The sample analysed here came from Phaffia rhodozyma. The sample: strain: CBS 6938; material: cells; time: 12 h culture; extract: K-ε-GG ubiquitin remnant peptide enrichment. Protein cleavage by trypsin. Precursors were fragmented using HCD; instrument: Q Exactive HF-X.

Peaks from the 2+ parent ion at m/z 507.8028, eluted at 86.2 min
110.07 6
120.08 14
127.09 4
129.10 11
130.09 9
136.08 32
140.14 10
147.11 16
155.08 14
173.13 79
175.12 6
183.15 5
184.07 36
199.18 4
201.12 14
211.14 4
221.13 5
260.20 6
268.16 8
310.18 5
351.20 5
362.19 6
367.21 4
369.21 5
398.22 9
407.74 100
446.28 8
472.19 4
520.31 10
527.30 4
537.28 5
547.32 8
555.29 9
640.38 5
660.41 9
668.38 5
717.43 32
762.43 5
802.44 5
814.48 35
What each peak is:
127.09 → PG-CO internal
129.10 → y1-H2O
130.09 → y1-NH3
147.11 → y1
155.08 → PG internal
173.13 → a2
183.15 → IP-CO internal
201.12 → b2
211.14 → IP internal
260.20 → y2
268.16 → IPG internal
369.21 → PGLT internal
407.74 → y7++
446.28 → y3
547.32 → y4
555.29 → PGLTW internal
660.41 → y5
668.38 → PGLTWL internal
717.43 → y6
814.48 → y7
Rank 1: SIPGLTWLK (0.99)
Mods: none
Molecular formula: C49H79N11O12
Monoisotopic mass: 1013.5910 Da
Precursor error: +0.1 ppm
Share of listed intensity explained: 68%
Cleavages seen: 7 of 8
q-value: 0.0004
Protein match: Cation-transporting ATPase (A0A0F7SWM8)
Protein positions: 1067-1075
Organism: Phaffia rhodozyma
Neutral mass: 1013.591 Da
Residues whose order the peaks leave open: S1-I2